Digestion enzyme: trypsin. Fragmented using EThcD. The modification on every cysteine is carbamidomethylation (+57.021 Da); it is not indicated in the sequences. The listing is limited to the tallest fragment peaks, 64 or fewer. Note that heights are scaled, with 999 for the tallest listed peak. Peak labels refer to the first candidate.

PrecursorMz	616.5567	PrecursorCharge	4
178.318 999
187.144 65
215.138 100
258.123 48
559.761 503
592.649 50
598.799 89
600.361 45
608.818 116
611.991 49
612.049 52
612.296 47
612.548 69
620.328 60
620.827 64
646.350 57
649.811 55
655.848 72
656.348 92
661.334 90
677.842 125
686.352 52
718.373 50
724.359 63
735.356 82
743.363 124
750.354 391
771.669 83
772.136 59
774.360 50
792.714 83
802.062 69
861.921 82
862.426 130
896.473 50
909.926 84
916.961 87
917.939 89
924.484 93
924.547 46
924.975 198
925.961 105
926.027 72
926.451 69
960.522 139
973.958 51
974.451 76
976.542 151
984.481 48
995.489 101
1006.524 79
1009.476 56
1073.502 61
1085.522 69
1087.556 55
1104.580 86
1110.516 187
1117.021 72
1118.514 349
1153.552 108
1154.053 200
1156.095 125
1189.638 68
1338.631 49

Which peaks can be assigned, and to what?
187.14  a2+
215.14  b2+
612.05  parent-H2O++++
612.30  y14+++
620.33  z10++
620.83  z10++ iso1
646.35  c6+
677.84  z11++
735.36  z12++
743.36  y12++
750.35  y18+++
861.92  c14++
862.43  c14++ iso1
909.93  z14++
917.94  y14++
973.96  z15++
974.45  z15++ iso1
995.49  c8+
1009.48  z16++
1073.50  z17++
1110.52  c9+
1117.02  z18++
1153.55  c19++
1154.05  c19++ iso1
1338.63  c11+

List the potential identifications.
TISQAQYWDDLDIRFPMAHR
Match probability: 0.90
Close rivals: -

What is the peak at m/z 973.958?
m/z 973.958 = z15++; the last 15 residues (QYWDDLDIRFPMAHR), charge 2+.